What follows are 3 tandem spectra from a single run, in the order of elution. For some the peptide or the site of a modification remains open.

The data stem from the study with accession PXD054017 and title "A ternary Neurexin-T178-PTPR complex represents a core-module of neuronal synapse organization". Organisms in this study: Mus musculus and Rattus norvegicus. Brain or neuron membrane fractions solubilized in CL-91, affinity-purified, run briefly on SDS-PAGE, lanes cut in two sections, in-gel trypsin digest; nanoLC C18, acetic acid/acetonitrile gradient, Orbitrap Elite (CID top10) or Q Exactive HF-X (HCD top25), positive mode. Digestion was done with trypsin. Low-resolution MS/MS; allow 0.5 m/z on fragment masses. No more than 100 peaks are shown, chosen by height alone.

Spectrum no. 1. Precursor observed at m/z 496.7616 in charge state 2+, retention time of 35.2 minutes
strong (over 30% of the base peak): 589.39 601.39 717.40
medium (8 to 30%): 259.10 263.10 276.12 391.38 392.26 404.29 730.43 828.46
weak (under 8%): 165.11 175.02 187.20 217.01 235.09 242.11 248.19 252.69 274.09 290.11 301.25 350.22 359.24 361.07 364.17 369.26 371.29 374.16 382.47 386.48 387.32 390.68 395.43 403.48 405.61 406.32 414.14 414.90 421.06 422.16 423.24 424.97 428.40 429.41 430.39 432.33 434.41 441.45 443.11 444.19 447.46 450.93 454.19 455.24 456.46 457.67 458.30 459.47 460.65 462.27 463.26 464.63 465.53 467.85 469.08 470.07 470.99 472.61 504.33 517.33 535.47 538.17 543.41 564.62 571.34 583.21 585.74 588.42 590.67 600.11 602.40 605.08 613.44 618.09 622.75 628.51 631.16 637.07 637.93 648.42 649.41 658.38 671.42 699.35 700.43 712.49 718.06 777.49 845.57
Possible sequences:
1. FQQIS[Formyl]SVR [0.70]
2. FQQISS[Formyl]VR [0.15]
The site of the modification is ambiguous.
Ions assigned (first sequence):
| m/z | ion |
|---|---|
| 589.39 | y5 |
| 717.40 | y6 |
| 845.57 | y7 |
| 276.12 | b2 |
| 404.29 | b3 |
| 517.33 | b4 |
| 458.30 | y4-H2O |
| 700.43 | y6-NH3 |
| 828.46 | y7-NH3 |
| 259.10 | b2-NH3 |
| 248.19 | a2 |
| 459.47 | y4-H2O+i |

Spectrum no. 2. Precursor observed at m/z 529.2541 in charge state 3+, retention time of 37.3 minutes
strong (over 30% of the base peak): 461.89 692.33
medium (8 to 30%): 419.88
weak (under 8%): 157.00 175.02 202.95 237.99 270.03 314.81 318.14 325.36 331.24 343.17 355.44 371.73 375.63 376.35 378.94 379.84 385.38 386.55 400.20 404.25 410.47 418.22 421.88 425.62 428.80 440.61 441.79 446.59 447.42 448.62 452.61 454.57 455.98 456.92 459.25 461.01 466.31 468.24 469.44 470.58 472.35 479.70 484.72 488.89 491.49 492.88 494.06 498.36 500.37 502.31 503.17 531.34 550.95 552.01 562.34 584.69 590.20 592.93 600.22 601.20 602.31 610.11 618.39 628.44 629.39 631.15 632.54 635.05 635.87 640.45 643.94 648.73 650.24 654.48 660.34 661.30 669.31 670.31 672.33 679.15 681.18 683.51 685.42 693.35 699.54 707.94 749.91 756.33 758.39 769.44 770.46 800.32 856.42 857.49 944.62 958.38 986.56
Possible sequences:
1. SDPYHAT[Formyl]TGPLSPSK [0.50]
2. SDPYHATT[Formyl]GPLSPSK [0.40]
The site of the modification is ambiguous.
Ions assigned (first sequence):
| m/z | ion |
|---|---|
| 314.81 | y6(2+) |
| 562.34 | y11(2+) |
| 692.33 | y13(2+) |
| 461.89 | y13(3+) |
| 202.95 | b2 |
| 769.44 | y8-NH3 |
| 683.51 | y13-H2O(2+) |
| 770.46 | y8-NH3+i |

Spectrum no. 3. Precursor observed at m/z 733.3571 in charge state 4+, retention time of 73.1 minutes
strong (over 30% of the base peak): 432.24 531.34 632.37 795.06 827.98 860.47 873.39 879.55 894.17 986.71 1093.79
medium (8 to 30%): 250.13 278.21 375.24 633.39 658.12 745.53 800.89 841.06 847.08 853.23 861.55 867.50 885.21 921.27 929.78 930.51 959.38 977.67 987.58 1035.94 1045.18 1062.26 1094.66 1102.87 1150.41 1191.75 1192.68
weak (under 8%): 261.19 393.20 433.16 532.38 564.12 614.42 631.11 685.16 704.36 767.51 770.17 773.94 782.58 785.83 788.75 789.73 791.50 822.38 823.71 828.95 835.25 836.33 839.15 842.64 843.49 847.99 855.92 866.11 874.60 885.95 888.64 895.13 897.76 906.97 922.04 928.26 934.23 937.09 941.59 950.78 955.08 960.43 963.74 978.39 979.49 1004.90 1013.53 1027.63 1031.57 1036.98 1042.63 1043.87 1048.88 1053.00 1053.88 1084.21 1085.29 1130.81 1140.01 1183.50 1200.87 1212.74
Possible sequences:
1. NYS[Formyl]PYYNTIDDLKDQIVDLTVGNNK [0.55]
2. NYSPYYNT[Formyl]IDDLKDQIVDLTVGNNK [0.20]
3. [Formyl]-NYSPYYNTIDDLKDQIVDLTVGNNK [0.15]
The site of the modification is ambiguous.
Ions assigned (first sequence):
| m/z | ion |
|---|---|
| 261.19 | y2 |
| 375.24 | y3 |
| 432.24 | y4 |
| 531.34 | y5 |
| 632.37 | y6 |
| 745.53 | y7 |
| 860.47 | y8 |
| 894.17 | y16(2+) |
| 847.08 | y22(3+) |
| 278.21 | b2 |
| 393.20 | b3 |
| 1031.57 | b8 |
| 929.78 | b15(2+) |
| 986.71 | b16(2+) |
| 1035.94 | b17(2+) |
| 1093.79 | b18(2+) |
| 1150.41 | b19(2+) |
| 977.67 | b16-H2O(2+) |
| 1191.75 | b20-H2O(2+) |
| 250.13 | a2 |
| 885.21 | y16-H2O(2+) or y23(3+) |
| 433.16 | y4+i |
| 532.38 | y5+i |
| 633.39 | y6+i |
| 861.55 | y8+i |